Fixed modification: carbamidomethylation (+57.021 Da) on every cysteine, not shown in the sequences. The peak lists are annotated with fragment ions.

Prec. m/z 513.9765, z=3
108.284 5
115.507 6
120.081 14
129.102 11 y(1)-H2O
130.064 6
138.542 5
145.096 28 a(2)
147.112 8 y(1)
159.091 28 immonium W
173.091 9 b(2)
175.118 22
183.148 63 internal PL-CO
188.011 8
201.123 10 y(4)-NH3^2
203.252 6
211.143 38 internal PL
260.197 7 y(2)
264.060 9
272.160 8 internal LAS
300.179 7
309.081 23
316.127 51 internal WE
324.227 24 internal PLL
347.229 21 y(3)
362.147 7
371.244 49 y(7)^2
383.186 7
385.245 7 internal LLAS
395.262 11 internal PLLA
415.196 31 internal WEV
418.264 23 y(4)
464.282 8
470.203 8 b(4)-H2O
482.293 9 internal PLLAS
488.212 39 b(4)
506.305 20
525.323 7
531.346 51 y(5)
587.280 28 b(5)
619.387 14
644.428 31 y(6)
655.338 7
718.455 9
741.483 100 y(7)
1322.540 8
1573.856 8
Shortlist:
1) TAWEVLVPLLASLK (prob. 99%)
Theoretical neutral mass: 1538.9072 Da
Error: +0.3 ppm
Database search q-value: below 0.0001
Protein: AB hydrolase-1 domain-containing protein (PHATRDRAFT_43541, B7FSK5)
Protein's organism: Phaeodactylum tricornutum
Observed mass: 1538.908 Da

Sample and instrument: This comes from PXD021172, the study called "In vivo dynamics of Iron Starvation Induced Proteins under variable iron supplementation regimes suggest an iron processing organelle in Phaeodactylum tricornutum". In terms of species, the sample is from Phaeodactylum tricornutum. The sample: material: cells. Protease used: trypsin. Instrument = Q Exactive Plus.